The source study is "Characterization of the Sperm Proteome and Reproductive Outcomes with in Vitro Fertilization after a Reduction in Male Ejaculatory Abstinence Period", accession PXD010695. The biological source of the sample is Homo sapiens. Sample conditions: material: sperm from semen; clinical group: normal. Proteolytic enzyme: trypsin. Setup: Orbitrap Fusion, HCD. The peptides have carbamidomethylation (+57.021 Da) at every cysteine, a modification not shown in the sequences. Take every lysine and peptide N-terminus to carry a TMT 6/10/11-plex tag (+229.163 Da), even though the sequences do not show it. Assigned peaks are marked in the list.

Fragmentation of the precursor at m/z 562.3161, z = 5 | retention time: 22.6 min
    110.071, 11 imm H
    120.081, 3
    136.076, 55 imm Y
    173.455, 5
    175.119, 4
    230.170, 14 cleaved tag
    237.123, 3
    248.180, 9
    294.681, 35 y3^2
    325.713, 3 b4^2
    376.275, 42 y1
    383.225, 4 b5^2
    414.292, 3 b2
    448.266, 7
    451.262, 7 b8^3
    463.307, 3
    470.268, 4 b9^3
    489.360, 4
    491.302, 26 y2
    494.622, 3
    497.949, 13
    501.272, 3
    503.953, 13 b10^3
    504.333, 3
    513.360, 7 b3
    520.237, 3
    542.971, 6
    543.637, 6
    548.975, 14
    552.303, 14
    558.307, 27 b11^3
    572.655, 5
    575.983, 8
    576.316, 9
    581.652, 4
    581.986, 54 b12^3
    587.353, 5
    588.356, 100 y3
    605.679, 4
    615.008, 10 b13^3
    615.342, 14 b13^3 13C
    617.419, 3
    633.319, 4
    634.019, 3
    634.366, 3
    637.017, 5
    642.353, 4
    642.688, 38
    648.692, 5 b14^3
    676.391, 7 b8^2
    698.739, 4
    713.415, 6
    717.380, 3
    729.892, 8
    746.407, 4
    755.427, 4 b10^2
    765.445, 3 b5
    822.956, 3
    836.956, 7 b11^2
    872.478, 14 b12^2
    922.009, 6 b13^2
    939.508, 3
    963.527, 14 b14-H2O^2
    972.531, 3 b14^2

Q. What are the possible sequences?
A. AIVHDNKDGTYAVTYIPDK, very strong, 99%